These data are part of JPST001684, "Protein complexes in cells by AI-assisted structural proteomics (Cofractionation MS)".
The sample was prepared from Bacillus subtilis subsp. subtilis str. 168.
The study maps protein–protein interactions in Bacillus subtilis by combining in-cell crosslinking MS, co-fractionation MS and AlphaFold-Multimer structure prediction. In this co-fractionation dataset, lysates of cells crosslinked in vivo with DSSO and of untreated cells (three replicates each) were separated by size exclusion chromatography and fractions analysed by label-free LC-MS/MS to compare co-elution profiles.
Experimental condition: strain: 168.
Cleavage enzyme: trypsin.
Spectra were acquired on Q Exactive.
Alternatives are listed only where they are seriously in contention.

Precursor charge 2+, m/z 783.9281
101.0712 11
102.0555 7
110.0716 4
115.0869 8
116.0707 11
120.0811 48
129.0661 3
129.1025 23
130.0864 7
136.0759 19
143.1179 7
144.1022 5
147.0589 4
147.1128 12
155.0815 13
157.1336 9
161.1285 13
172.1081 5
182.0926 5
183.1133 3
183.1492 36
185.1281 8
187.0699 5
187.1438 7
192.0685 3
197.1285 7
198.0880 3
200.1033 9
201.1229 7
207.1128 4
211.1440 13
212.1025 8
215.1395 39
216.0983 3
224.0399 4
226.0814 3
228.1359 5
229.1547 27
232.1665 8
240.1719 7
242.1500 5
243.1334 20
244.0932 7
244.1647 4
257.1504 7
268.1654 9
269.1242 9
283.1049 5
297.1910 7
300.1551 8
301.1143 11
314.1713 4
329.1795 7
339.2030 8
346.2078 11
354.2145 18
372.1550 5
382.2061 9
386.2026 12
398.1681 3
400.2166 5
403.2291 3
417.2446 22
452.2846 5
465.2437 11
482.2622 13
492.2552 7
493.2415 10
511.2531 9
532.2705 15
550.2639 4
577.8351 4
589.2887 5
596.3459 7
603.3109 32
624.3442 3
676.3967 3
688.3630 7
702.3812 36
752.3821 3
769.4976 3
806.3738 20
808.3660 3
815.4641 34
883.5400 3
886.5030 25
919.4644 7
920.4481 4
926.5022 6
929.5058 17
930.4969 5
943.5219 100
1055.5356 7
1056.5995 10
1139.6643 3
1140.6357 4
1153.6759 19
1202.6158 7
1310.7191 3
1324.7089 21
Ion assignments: nothing assigned
Possible identities: no reliable match